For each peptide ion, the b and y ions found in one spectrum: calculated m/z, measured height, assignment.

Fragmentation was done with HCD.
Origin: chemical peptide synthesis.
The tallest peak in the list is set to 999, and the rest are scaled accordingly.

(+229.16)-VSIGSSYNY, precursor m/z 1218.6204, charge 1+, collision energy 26
296.124 30 y2
329.239 490 b1
416.271 460 b2
459.187 20 y3
529.355 729 b3
586.376 390 b4
673.408 460 b5
690.273 40 y6
760.440 619 b6
803.357 100 y7
890.389 210 y8
923.504 659 b7
1037.547 999 b8

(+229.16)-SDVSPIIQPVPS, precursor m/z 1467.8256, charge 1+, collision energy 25
203.103 30 y2
399.224 20 y4
432.229 60 b2
527.282 30 y5
531.298 70 b3
618.330 170 b4
828.466 270 b6
850.503 100 y8
937.535 30 y9
941.551 529 b7
1069.609 999 b8
1166.662 50 b9
1265.730 589 b10
1362.783 20 b11

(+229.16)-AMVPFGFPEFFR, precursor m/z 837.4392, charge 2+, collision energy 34
175.119 200 y1
301.207 430 b1
322.187 30 y2
432.248 969 b2
469.256 180 y3
531.316 999 b3
572.285 20 y9 2+
695.351 70 y5
775.437 40 b5
832.459 70 b6
842.420 10 y6
899.441 30 y7
979.527 90 b7
1046.509 20 y8
1143.562 340 y9
1205.623 20 b9
1242.631 40 y10
1373.671 30 y11

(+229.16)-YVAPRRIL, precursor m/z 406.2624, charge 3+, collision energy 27
132.102 81 y1
245.186 23 y2
327.724 58 y5 2+
363.243 23 y6 2+
393.234 441 b1
401.287 46 y3
408.750 46 b5 2+
412.777 81 y7 2+
486.801 93 b6 2+
492.302 999 b2
563.339 209 b3

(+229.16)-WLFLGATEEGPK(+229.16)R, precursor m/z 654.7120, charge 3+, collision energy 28
175.119 120 y1
315.218 50 y3 2+
343.729 999 y4 2+
408.250 490 y5 2+
416.250 340 b1
472.772 40 y6 2+
523.296 50 y7 2+
529.334 290 b2
558.814 30 y8 2+
587.325 200 y9 2+
629.430 20 y3
643.867 200 y10 2+
676.402 290 b3
686.451 110 y4
717.401 450 y11 2+
773.943 589 y12 2+
789.486 190 b4
815.494 50 y5
846.508 190 b5
894.508 180 b12 2+
917.545 180 b6
944.536 40 y6
1018.592 80 b7
1045.584 60 y7
1116.621 40 y8
1147.635 150 b8
1173.642 150 y9
1276.677 210 b9
1286.727 70 y10
1333.699 20 b10
1433.795 60 y11
1546.879 30 y12

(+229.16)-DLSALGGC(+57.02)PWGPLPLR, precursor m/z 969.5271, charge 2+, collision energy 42
175.119 300 y1
288.203 10 y2
345.197 999 b1
385.256 180 y3
458.281 290 b2
545.313 480 b3
595.393 80 y5
616.350 380 b4
652.414 110 y6
729.434 210 b5
786.456 130 b6
838.493 30 y7
843.477 150 b7
935.546 140 y8
1003.508 170 b8
1095.577 30 y9
1152.598 40 y10
1209.620 110 y11
1286.640 10 b10
1322.704 70 y12
1343.661 10 b11
1393.741 60 y13
1480.773 60 y14
1593.857 80 y15

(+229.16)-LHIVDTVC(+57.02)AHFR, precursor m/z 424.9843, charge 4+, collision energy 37
175.119 280 y1
230.127 80 y3 2+
240.660 180 b2 2+
297.202 90 b3 2+
322.187 220 y2
343.254 659 b1
345.661 70 y5 2+
346.736 30 b4 2+
395.195 40 y6 2+
404.250 210 b5 2+
454.774 40 b6 2+
459.246 220 y3
480.313 999 b2
503.232 30 y8 2+
530.283 280 y4
593.397 110 b3
690.314 549 y5
789.382 140 y6
807.493 40 b5
890.430 80 y7
908.540 20 b6
1005.457 120 y8

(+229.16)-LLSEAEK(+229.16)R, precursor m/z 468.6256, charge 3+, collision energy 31
175.119 999 y1
266.692 989 y2 2+
331.213 20 y3 2+
343.254 140 b1
366.732 829 y4 2+
431.253 40 y5 2+
456.338 140 b2
474.769 60 y6 2+
531.311 210 y7 2+
543.370 150 b3
615.379 430 b7 2+
672.413 490 b4
743.450 130 b5
872.493 310 b6
948.531 20 y6
1061.615 20 y7

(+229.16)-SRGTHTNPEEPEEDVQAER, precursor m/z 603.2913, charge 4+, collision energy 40
175.119 280 y1
304.162 40 y2
328.512 150 b7 3+
360.863 40 b8 3+
375.199 160 y3
384.719 80 b5 2+
435.243 60 b6 2+
492.265 999 b7 2+
503.257 270 y4
536.749 70 y9 2+
540.791 100 b8 2+
602.326 310 y5
605.312 480 b9 2+
669.834 380 b10 2+
717.353 250 y6
718.360 80 b11 2+
768.431 50 b5
782.881 30 b12 2+
846.395 310 y7
847.403 130 b13 2+
904.916 40 b14 2+
975.438 210 y8
983.522 120 b7
1072.491 240 y9
1201.533 30 y10

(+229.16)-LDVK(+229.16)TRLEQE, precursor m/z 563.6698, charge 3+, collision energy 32
148.060 77 y1
276.119 38 y2
343.254 38 b1
457.807 269 b4 2+
458.281 500 b2
508.331 77 b5 2+
557.350 38 b3
566.830 38 y7 2+
616.364 999 y8 2+
673.878 154 y9 2+
707.445 77 b8 2+

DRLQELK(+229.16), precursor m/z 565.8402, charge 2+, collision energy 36
272.135 80 b2
376.276 340 y1
385.219 60 b3
489.360 290 y2
508.327 999 y6 2+
618.402 250 y3
642.321 80 b5
746.461 160 y4
755.405 40 b6
859.545 200 y5

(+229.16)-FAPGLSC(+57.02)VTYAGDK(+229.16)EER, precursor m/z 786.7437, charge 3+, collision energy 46
175.119 430 y1
304.162 310 y2
377.239 999 b1
395.735 80 y4 2+
433.204 40 y3
448.276 869 b2
517.277 10 y7 2+
545.328 40 b3
602.350 729 b4
715.434 190 b5
790.462 190 y4
802.466 110 b6
905.489 10 y5
962.510 80 y6
963.513 30 b14 2+
1033.548 50 y7
1196.611 50 y8
1297.659 50 y9
1396.713 20 b11
1643.790 10 y12

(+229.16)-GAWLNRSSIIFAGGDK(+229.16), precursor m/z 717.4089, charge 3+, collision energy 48
120.081 519 F immonium
287.192 400 b1
358.229 729 b2
376.276 999 y1
464.272 90 b6 2+
491.303 70 y2
507.788 30 b7 2+
544.308 859 b3
548.324 110 y3
551.304 150 b8 2+
605.346 280 y4
607.846 110 b9 2+
657.392 380 b4
664.388 70 b10 2+
676.383 200 y5
737.922 20 b11 2+
771.435 200 b5
773.441 30 b12 2+
823.451 140 y6
830.462 20 b14 2+
936.535 30 y7
1101.600 30 b8
1214.684 20 b9